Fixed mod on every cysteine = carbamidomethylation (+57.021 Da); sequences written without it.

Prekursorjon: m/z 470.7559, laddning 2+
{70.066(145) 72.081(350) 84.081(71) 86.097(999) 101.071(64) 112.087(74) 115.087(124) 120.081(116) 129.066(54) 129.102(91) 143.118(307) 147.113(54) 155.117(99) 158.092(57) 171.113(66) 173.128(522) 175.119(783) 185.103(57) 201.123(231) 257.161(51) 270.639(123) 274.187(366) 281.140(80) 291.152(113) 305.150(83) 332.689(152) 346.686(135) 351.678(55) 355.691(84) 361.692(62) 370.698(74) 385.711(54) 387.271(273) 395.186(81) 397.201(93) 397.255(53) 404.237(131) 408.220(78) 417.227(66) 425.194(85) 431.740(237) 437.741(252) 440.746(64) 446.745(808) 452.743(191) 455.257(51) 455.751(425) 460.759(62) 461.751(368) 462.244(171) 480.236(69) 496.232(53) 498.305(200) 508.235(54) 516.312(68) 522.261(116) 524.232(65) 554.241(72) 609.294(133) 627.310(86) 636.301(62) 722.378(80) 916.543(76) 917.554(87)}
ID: SILSELVR with an aluminium ion in place of three protons (+23.958 Da) (unlocalised) - 0.90
Peak assignments:
immonium V 72.081
immonium L/I 86.097
immonium R-NH3 112.087
y1-NH3 158.092
a2 173.128
y1 175.119
b2 201.123
y2-NH3 257.161
y4^2 270.639
y2 274.187
y5-H2O^2 305.150
y6-H2O^2 361.692
y6^2 370.698
y3 387.271
parent-H2O^2 461.751
parent-NH3^2 462.244
y4-H2O 522.261
b5 554.241
y5-H2O 609.294
y5 627.310
y6-H2O 722.378

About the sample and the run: Enzymatic digestion was performed using trypsin. Fragmentation method: HCD.